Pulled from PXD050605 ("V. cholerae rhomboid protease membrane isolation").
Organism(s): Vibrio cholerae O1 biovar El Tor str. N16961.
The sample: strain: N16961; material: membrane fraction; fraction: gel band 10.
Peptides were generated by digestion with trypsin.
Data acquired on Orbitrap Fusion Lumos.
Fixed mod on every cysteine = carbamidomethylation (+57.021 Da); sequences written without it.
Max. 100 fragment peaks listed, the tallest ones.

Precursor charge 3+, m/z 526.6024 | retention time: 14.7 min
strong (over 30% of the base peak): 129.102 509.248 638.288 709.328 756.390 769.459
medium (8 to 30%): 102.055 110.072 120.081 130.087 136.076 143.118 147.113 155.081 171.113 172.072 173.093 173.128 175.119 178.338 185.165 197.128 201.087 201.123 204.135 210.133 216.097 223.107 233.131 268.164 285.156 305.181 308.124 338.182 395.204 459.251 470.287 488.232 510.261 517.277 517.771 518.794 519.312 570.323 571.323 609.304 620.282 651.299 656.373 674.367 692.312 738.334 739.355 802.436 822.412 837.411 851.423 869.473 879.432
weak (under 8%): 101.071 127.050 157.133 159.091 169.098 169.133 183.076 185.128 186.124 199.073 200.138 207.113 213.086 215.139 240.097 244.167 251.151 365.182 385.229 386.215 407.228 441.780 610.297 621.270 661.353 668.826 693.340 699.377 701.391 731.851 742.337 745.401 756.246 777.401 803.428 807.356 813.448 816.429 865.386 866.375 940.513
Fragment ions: 101.071 = imm. Q, 102.055 = imm. E, 136.076 = imm. Y, 175.119 = y1, 338.182 = y2, 395.204 = y3, 509.248 = y4, 570.323 = b5, 620.282 = y5-H2O, 621.270 = y5-NH3, 638.288 = y5, 693.340 = b13-H2O++, 709.328 = y6, 756.390 = b7, 822.412 = y7, 869.473 = b8, 879.432 = y8, 940.513 = b9
Shortlist: {"KIAEQEGIAENGYR": "99%"}
Modified residues: none | Monoisotopic mass: 1576.7845 Da | Precursor mass error: +0.5 ppm | Observed mass: 1576.785 Da
Another precursor seems to contribute: NGIIHTTIGK, 2+, precursor 527.31. Ions: 147.113 = y1, 172.072 = b2, 204.135 = y2, 285.156 = b3, 519.312 = y5, 656.373 = y6, 769.459 = y7